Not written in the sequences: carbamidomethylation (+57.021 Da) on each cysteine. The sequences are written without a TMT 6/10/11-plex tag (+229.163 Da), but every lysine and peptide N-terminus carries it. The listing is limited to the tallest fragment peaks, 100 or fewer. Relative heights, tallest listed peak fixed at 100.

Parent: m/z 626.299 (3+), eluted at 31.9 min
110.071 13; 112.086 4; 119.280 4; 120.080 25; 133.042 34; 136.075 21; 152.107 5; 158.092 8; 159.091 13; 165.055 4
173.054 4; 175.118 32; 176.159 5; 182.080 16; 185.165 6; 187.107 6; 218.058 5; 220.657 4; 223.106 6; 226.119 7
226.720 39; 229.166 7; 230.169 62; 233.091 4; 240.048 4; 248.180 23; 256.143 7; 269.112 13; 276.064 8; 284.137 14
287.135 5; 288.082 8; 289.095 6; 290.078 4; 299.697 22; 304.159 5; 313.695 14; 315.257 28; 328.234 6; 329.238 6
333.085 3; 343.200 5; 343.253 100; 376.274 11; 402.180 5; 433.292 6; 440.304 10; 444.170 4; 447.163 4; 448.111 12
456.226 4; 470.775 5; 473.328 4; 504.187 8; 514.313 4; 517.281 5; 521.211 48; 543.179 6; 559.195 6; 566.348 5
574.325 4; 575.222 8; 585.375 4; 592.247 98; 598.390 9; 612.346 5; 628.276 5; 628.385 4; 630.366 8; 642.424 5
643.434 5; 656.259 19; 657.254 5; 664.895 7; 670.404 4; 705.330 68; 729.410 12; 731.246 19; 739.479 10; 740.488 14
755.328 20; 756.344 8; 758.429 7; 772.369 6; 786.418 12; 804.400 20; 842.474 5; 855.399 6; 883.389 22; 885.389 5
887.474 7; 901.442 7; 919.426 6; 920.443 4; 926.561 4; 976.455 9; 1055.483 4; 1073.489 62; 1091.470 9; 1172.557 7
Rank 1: IPWCDGDVIAGCER (secure, 99%)
Bonds covered: 11 of 13 | Observed mass: 1875.875 Da
Labelled peaks:
y1: 175.118
y2: 304.159
y4: 521.211
y5: 592.247
y6: 705.330
y7: 804.400
y8: 919.426
y9: 976.455
y10: 1091.470
b1: 343.253
b2: 440.304
b4: 786.418
b5: 901.442
b7: 1073.489
b8: 1172.557
y1-NH3: 158.092
y2-NH3: 287.135
y3-NH3: 447.163
y4-NH3: 504.187
y5-NH3: 575.222
b7-H2O: 1055.483
a1: 315.257
a3: 598.390
a4: 758.429
int. DG: 173.054
int. GC: 218.058
int. PW-CO: 256.143
int. CD: 276.064
int. PW: 284.137
int. DGD: 288.082
int. AGC: 289.095
int. CE: 290.078
int. CDG: 333.085
int. IAGC: 402.180
int. PWC: 444.170
int. CDGD: 448.111
int. PWCD: 559.195
int. PWCDGD: 731.246
immonium R-NH3: 112.086
immonium C(cam): 133.042
immonium W: 159.091
intact tag: 230.169
y8 isotope: 920.443

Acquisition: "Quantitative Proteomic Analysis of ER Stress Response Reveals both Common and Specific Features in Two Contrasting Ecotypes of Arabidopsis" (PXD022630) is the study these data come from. The sample is from Arabidopsis thaliana. The sample: material: whole seedlings. enzyme=trypsin. Which instrument and fragmentation? Q Exactive and HCD.